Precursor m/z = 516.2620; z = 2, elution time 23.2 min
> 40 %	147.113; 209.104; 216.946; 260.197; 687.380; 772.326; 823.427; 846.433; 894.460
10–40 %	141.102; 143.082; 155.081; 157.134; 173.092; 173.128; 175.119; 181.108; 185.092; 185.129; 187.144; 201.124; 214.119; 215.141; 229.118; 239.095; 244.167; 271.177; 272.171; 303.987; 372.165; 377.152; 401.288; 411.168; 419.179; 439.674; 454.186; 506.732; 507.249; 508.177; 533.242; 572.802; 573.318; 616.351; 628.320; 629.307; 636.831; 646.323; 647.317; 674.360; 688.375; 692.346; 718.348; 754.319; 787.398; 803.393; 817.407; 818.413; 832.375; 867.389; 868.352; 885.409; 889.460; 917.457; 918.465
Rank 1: HAYSPSEIK
Match confidence: firm
Mods: none; Chemical formula: C46H70N12O15; Theoretical neutral mass: 1030.5084 Da; Error: +1.1 ppm; Cleavages seen: 6 of 8; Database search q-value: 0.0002; Protein: Hexosaminidase D (HEXD, A6QNR0); Position in protein: 54-62; Measured neutral mass: 1030.509 Da
Fragment ions: 147.113: y1; 181.108: a2; 209.104: b2; 260.197: y2; 372.165: b3; 507.249: prec-H2O++; 573.318: y5; 754.319: b7-H2O; 772.326: b7; 823.427: y7; 867.389: b8-H2O; 885.409: b8; 894.460: y8

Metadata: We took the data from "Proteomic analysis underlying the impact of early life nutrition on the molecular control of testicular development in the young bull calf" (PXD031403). Biological source: Bos taurus. Conditions of this sample: material: testes parenchyma. Proteins were subjected to digestion with trypsin. Run on Q Exactive, fragmented with HCD.